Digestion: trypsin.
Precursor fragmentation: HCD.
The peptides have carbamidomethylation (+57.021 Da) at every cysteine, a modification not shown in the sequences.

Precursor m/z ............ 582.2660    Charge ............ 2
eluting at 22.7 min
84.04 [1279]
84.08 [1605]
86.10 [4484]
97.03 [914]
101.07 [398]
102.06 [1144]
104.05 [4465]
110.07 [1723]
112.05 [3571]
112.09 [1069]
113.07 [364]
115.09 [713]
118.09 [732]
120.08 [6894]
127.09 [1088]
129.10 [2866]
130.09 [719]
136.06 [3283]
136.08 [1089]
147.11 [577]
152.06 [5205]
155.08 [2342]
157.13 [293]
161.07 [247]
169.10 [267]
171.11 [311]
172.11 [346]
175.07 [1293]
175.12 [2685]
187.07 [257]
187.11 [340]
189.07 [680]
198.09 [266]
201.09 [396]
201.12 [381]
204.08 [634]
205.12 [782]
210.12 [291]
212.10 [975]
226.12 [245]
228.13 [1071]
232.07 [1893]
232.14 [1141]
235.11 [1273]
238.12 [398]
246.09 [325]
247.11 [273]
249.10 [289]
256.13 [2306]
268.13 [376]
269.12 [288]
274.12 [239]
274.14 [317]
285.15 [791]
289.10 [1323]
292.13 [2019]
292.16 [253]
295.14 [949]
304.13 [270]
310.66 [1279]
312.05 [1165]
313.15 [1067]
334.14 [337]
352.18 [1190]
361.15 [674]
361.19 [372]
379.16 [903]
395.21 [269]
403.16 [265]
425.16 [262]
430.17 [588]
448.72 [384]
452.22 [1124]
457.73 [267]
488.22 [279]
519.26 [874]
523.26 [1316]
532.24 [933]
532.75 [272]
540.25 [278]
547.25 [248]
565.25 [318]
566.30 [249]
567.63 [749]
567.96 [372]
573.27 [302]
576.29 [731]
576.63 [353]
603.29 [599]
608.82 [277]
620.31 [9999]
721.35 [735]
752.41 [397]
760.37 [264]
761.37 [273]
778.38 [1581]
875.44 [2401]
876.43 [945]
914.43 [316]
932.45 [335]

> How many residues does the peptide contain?
The peptide has 12 residues.

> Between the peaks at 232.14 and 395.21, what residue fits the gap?
A gap of 163.07 fits tyrosine (Y), residue mass 163.06.

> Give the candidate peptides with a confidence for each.
(carb)-GMGPGTPAGYGR
Certainty: 99%

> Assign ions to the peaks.
104.05 imm M
112.09 imm R-NH3
136.08 imm Y
175.12 y1
204.08 a2
212.10 int GPG
226.12 int PAG
232.07 b2
232.14 y2
238.12 int PGT-H2O
256.13 int PGT
289.10 b3
292.13 int AGY
310.66 y6^2+
313.15 int GPGT
352.18 y7-H2O^2+
361.19 y7^2+
395.21 y3
425.16 b5-H2O
452.22 y4
457.73 y10-H2O^2+
523.26 y5
603.29 y6-NH3
620.31 y6
721.35 y7
760.37 y8-H2O
761.37 y8-NH3
778.38 y8
875.44 y9
914.43 y10-H2O
932.45 y10